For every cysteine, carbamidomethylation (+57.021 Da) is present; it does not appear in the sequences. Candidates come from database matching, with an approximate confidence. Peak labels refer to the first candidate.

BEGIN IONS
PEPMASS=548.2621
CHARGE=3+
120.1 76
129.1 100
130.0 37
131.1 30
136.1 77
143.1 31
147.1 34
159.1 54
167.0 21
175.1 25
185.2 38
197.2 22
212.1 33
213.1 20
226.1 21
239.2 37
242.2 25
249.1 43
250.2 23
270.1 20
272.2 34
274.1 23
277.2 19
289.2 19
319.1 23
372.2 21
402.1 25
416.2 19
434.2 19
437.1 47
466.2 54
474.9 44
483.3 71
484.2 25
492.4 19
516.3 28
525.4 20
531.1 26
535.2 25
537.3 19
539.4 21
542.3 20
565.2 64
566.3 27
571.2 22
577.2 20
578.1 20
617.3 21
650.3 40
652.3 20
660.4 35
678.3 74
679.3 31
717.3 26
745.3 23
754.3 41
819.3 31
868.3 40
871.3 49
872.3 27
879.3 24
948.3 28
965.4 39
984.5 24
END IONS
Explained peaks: 120.1 Imm-F, 129.1 y1-H2O, 136.1 Imm-Y, 147.1 y1, 289.2 b2, 319.1 y3, 402.1 b3, 466.2 y4, 483.3 y8++, 516.3 b8-H2O++, 525.4 b8++, 542.3 parent-H2O+++, 565.2 b4, 566.3 b4 isotope, 577.2 y5-NH3, 660.4 b5-H2O, 678.3 b5, 679.3 b5 isotope, 754.3 y6, 868.3 y7, 948.3 y8-NH3, 965.4 y8
Best candidate: KCLYLPNCQFGDK (secure)
Elemental formula: C72H111N19O21S2 | Calculated monoisotopic mass: 1641.7643 Da | Precursor error: +0.1 ppm | Matched intensity: 45% | Bonds covered: 10 of 12 | Observed mass: 1641.764 Da

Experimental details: Sample source (organism): Plasmodium berghei anka. Conditions of this sample: strain: ANKA. Fragments were measured at unit resolution, so match them within 0.5 m/z.